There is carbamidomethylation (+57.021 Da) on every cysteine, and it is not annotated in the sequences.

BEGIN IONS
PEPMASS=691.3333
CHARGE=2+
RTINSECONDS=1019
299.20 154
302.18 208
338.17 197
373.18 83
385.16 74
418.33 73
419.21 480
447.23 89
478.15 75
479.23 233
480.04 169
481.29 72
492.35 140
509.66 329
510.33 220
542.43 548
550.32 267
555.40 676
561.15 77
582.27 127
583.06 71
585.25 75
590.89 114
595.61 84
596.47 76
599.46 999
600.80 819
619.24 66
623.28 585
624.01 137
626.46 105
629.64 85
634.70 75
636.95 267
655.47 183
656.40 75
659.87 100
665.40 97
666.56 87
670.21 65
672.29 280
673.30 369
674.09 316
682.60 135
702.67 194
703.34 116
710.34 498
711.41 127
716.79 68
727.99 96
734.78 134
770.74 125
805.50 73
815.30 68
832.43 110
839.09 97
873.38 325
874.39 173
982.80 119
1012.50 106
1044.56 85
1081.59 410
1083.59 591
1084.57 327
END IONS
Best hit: LANPLYCPDYR (firm)
Modifications: only the fixed ones
Molecular formula: C62H92N16O18S
Precursor error: +1.8 ppm
Share of listed intensity explained: 40%
Bond coverage: 7 of 10
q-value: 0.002
Residues whose order the peaks leave open: P4-L5, P8-D9, Y10-R11
Peak labels: 338.17 [y2], 550.32 [y4], 710.34 [y5], 873.38 [y6], 1083.59 [y8], 542.43 [y8²⁺], 599.46 [y9²⁺], 634.70 [y10²⁺], 299.20 [b3], 672.29 [b6], 832.43 [b7], 1044.56 [b9], 492.35 [b5-NH3], 655.47 [b6-NH3], 815.30 [b7-NH3], 682.60 [p-H2O²⁺], 656.40 [b6-NH3 M+1], 711.41 [y5 M+1], 874.39 [y6 M+1], 1084.57 [y8 M+1]

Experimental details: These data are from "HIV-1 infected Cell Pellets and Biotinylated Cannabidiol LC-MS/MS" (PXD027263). Species sampled: Homo sapiens. Experimental condition: strain: U1 (HIV-1 infected promonocytic cell line); material: cell lysate, PMA-differentiated monocyte-derived macrophages; treatment: biotinylated cannabidiol bait; extract: streptavidin pull-down, high salt wash (TNE300 + 0.1% NP40). Digestion protease: trypsin. Instrument: Orbitrap Fusion, CID. Fragment m/z values are accurate only to about 0.5.